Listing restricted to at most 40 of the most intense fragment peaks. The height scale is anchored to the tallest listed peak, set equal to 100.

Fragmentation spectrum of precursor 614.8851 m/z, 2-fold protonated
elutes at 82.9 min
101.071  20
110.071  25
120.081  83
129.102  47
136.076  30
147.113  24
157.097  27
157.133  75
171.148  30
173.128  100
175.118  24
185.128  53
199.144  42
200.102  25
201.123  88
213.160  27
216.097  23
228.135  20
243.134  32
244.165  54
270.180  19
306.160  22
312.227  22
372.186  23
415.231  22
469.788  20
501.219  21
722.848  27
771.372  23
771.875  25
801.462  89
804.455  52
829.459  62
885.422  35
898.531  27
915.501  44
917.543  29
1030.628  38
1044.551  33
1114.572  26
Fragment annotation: y1 +R (175.118); y7 (804.455); y8 +L (917.543); y9 +L (1030.628); b2 +VV (199.144); b3 +L (312.227); a2 (171.148); imm(Q) (101.071)
Likeliest peptide: VVLLTTVQTVR (confidence 90%)
Monoisotopic mass: 1227.7551 Da | Mass error: +0.5 ppm | Cleavages seen: 4 of 10 | Observed mass: 1227.756 Da

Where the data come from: Enzyme: trypsin. Fragmented using HCD.